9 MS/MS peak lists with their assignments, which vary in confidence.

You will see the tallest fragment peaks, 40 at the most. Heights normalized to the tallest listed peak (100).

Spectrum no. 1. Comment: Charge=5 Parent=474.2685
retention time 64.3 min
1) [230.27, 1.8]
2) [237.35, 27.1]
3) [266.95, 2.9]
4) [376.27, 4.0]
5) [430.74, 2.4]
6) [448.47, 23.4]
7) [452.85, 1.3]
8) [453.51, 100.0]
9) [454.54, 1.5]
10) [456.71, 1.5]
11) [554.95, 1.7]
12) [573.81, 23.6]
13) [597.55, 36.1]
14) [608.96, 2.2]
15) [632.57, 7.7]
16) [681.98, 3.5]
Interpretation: unknown
Measured neutral mass: 2366.306 Da

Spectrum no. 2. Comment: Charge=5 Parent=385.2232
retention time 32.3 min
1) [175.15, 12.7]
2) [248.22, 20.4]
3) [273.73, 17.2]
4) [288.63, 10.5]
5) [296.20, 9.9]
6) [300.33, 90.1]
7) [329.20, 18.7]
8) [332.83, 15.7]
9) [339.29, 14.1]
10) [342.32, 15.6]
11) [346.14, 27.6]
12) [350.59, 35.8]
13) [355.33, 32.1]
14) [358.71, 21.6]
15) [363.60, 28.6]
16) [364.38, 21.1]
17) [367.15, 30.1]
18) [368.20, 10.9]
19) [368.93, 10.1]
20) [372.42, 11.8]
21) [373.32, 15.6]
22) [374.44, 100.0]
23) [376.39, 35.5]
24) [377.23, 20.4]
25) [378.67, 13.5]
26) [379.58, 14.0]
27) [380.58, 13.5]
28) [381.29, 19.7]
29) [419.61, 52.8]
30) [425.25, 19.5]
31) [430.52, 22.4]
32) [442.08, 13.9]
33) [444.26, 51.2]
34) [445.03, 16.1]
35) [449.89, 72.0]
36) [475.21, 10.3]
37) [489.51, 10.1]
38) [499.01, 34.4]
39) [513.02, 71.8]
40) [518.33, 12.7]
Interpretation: not identified
Measured neutral mass: 1921.080 Da

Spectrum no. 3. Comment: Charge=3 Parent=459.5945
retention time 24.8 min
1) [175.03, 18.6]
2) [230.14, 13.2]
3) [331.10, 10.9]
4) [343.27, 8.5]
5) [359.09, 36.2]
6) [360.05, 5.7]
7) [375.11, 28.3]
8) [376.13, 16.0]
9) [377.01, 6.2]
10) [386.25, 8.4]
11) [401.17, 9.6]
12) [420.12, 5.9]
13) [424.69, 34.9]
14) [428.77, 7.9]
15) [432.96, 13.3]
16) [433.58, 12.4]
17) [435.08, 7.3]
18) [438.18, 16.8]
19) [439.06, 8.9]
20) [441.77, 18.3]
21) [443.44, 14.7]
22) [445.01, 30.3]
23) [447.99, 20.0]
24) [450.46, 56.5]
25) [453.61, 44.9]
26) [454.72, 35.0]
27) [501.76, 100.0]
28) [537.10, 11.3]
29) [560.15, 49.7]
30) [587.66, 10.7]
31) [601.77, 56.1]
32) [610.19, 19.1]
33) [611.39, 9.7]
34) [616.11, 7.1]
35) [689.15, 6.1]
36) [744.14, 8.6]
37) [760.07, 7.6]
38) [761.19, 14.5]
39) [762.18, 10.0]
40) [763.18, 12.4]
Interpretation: (tmt)-RVISTTDAER - tentative, 40%
Measured neutral mass: 1375.762 Da
Fragment assignments:
- y1, 175.03
- y3, 375.11
- b1, 386.25
- b4 2+, 343.27
- b7 2+, 501.76
- b9 2+, 601.77
- p-H2O 3+, 453.61

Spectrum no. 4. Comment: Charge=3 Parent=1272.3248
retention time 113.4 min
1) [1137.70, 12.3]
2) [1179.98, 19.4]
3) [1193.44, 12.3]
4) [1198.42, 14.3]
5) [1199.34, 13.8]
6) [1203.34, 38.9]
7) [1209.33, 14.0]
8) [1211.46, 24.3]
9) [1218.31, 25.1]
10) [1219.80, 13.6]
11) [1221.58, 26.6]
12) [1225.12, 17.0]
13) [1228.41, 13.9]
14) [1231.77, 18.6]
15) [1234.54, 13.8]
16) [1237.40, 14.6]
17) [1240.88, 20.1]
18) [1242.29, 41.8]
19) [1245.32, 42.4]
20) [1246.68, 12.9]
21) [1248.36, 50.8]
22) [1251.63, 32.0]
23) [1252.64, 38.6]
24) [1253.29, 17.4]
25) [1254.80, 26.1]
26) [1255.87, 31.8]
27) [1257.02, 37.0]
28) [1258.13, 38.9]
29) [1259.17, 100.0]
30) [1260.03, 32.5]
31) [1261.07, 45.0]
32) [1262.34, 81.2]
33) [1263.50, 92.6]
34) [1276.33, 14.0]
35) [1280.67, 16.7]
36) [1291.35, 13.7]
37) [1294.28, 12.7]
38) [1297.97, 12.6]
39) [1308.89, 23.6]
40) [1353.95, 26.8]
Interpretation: unassigned
Measured neutral mass: 3813.953 Da

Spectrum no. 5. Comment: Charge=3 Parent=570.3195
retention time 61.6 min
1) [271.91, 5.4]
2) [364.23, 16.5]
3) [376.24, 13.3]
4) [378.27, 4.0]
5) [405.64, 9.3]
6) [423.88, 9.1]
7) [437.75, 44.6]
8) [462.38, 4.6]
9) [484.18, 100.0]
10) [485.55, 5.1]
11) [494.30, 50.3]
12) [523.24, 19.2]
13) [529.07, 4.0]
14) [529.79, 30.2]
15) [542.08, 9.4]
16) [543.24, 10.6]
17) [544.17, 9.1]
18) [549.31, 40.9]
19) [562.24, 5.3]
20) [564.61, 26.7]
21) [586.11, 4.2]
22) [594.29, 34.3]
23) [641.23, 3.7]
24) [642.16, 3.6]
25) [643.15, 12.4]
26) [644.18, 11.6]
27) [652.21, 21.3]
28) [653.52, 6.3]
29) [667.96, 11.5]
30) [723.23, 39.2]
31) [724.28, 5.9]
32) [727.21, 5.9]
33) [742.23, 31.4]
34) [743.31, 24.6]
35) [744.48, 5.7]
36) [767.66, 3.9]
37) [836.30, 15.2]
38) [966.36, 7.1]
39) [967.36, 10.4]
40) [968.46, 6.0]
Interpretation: unassigned
Measured neutral mass: 1707.937 Da

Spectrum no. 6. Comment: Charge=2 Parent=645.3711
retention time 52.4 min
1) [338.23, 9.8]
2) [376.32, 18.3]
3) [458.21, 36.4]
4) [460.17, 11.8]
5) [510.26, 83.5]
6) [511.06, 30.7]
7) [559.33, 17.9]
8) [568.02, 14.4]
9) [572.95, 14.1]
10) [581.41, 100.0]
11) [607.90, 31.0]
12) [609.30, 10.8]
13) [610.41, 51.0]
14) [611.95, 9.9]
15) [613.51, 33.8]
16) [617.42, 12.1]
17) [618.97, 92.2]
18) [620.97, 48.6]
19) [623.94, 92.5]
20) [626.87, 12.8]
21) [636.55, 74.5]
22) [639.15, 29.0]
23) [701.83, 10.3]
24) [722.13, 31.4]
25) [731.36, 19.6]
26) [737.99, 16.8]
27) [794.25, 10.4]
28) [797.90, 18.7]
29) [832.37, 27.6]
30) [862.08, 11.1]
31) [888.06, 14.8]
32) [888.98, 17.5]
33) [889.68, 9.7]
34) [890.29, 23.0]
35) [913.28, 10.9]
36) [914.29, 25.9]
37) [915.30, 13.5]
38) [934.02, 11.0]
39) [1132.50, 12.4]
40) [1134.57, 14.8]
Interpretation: unassigned
Measured neutral mass: 1288.728 Da

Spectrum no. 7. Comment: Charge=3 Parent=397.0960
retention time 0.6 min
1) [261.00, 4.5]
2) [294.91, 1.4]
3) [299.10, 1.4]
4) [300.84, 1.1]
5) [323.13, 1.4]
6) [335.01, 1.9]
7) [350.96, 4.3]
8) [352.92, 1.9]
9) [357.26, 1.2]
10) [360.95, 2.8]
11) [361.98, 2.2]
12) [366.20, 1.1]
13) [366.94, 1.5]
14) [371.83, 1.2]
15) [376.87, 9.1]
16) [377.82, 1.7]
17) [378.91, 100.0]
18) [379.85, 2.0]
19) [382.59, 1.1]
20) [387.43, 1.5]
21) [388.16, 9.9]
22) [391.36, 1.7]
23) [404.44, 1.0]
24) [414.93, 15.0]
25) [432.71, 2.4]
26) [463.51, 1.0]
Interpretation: unidentified
Measured neutral mass: 1188.266 Da

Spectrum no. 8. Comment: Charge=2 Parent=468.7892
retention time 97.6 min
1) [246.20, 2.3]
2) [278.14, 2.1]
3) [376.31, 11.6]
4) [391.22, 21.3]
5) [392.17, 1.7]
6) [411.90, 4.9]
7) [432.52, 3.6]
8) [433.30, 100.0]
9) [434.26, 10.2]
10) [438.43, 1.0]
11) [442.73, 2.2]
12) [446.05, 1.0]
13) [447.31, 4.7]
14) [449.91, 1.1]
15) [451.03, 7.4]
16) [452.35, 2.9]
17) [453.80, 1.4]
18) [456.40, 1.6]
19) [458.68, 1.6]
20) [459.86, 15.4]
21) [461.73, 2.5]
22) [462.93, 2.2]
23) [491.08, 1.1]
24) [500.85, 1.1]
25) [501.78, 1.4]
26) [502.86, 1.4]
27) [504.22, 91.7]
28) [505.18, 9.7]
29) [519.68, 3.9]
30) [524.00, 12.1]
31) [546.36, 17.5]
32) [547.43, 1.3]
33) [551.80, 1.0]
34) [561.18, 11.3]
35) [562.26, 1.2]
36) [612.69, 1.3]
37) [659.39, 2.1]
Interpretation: no confident match
Measured neutral mass: 935.564 Da

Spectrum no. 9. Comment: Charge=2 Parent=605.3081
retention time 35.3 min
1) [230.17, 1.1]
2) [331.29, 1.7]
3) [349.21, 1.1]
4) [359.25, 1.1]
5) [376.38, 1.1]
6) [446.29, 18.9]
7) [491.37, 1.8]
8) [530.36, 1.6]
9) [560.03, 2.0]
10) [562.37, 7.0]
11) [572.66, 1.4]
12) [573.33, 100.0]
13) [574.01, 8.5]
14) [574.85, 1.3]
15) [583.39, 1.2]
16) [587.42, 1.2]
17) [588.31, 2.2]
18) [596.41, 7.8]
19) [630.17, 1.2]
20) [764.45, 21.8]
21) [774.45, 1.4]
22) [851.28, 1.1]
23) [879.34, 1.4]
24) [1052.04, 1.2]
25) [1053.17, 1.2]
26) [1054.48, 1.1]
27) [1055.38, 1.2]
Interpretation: not identified
Measured neutral mass: 1208.602 Da

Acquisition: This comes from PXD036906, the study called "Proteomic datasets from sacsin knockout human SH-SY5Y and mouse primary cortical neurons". The sample under study is from Mus musculus. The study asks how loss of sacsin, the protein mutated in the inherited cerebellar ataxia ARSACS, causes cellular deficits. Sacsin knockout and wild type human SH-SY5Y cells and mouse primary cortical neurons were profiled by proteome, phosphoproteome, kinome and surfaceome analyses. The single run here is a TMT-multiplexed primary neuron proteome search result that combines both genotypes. Proteolysis was carried out with trypsin. MS/MS fragmentation: CID. Expect fragment mass errors of up to 0.5 m/z.